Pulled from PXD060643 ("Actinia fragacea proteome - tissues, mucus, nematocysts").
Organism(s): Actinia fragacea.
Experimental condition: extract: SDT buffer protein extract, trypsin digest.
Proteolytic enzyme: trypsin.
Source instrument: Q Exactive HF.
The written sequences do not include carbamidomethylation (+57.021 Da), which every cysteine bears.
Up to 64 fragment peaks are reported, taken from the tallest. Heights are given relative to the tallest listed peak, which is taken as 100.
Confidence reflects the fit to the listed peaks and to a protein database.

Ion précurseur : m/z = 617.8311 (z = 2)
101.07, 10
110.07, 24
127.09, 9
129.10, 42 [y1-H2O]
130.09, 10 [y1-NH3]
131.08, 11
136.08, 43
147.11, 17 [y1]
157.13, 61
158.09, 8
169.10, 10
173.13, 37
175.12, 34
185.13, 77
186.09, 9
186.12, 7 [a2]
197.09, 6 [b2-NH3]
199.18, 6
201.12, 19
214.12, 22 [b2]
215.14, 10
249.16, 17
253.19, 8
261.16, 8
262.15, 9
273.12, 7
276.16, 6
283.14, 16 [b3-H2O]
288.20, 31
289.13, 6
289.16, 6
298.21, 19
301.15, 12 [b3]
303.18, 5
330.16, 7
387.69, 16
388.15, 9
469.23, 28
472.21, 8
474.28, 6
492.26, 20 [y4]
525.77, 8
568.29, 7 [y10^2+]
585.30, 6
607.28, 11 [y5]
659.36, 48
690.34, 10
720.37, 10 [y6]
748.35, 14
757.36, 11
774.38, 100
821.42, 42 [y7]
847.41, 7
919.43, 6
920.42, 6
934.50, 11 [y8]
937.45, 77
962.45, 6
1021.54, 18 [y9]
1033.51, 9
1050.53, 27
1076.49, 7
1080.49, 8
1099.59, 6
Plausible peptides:
1) VNSITLDGCKK - 90%
Mods: only the fixed ones
Monoisotopic mass: 1233.6387 Da
Error: +7.2 ppm
Intensity explained: 21%
Bonds covered: 8 of 10
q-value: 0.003
From protein: Adenylyl cyclase-associated protein (LOC116292297, A0A6P8HGA7)
Order not shown by the fragments: G8-K10